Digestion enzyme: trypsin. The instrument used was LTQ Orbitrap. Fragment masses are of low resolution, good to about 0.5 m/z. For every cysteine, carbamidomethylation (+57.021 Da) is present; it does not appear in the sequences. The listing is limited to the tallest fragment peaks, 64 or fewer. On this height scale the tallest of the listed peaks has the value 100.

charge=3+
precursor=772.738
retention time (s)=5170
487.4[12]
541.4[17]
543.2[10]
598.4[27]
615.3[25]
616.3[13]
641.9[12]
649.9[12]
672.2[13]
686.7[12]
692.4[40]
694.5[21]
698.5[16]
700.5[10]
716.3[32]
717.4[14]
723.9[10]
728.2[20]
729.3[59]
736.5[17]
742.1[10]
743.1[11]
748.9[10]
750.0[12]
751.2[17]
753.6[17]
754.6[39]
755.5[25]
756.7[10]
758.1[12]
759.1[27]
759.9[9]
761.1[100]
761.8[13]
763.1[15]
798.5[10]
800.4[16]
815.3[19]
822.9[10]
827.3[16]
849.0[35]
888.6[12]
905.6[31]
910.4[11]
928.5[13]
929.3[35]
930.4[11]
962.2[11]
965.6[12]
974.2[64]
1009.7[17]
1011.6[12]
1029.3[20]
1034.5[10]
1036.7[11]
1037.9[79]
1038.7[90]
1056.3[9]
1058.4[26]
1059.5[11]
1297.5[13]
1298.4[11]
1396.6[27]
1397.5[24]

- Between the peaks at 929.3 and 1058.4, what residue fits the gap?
  The residue matching the gap of 129.1 is glutamate (E), residue mass 129.0.

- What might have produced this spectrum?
  LQGAHLTSILSHEEQMFVNR(+6.02) (99%)

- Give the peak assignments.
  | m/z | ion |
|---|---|
| 541.4 | y4 |
| 641.9 | y10 2+ or b17 3+ |
| 649.9 | y16 3+ |
| 672.2 | y5 |
| 692.4 | y18 3+ |
| 694.5 | b13 2+ |
| 698.5 | y11 2+ |
| 754.6 | y12 2+ |
| 759.1 | b14 2+ |
| 798.5 | y13 2+ |
| 800.4 | y6 |
| 822.9 | b15 2+ |
| 849.0 | y14 2+ |
| 888.6 | b16 2+ |
| 905.6 | y15 2+ |
| 929.3 | y7 |
| 930.4 | y7 isotope |
| 962.2 | b17 2+ |
| 974.2 | y16 2+ |
| 1009.7 | y17 2+ |
| 1011.6 | b18 2+ |
| 1034.5 | b10 |
| 1037.9 | y18 2+ |
| 1058.4 | y8 |
| 1059.5 | y8 isotope |

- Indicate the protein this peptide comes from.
  Versican core protein (Vcan, Q62059), residues 3161 to 3180.